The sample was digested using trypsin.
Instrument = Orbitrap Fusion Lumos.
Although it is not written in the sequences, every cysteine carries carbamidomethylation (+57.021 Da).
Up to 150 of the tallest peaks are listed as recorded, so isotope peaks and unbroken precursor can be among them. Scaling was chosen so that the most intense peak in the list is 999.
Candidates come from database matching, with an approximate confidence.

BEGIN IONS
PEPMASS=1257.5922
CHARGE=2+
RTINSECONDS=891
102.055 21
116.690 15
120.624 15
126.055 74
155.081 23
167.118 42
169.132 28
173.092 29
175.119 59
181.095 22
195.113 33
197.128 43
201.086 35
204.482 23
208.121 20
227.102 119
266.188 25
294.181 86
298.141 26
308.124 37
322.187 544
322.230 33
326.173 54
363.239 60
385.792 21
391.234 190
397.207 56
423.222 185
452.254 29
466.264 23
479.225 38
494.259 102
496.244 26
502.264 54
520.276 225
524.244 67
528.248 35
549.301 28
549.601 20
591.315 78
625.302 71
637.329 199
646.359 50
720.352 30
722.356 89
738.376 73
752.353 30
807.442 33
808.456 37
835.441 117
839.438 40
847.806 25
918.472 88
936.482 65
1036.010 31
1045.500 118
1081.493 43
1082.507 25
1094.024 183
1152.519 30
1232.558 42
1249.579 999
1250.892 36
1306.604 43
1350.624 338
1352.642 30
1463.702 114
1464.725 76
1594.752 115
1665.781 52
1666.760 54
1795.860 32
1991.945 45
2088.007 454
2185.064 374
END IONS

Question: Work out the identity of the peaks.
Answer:
y1 +R: 175.119
y2 +F: 322.187
y5 +LSD: 637.329
y6 +D: 752.353
y9 +SQN: 1081.493
y10 +A: 1152.519
y11 +P: 1249.579
y11^2: 625.302
y12 +T: 1350.624
y13 +L: 1463.702
y14 +M: 1594.752
y15 +A: 1665.781
y19: 2088.007
y20 +P: 2185.064
b2 +EA: 201.086
b5 +EPP: 524.244
b7 +PV: 720.352
y11-NH3: 1232.558
y19-NH3^2: 1036.010
a1: 102.055
a2: 173.092
internal PP-CO: 167.118
internal PV-CO: 169.132
internal PP: 195.113
internal PV: 197.128
internal EP: 227.102
internal PPV: 294.181
internal AEP: 298.141
internal PVE: 326.173
internal PPPV: 391.234
internal PVEA: 397.207
internal PPVE: 423.222
internal PPVEA: 494.259
internal PPPVE: 520.276
internal PVEAM: 528.248
internal PPPVEA: 591.315

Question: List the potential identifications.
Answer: EAEPPPVEAMLTPASQNDLSDFR
Chance of being right: 0.99

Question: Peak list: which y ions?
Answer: y1, y2, y5, y6, y9, y10, y11, y12, y13, y14, y15, y19 and y20.

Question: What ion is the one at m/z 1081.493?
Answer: That peak, m/z 1081.493, is y9: the last 9 residues (SQNDLSDFR), charge 1+.

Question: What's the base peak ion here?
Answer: m/z 1249.579 is identified as y11, representing the last 11 residues (PASQNDLSDFR), charge 1+.

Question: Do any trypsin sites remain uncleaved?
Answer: Count: 0.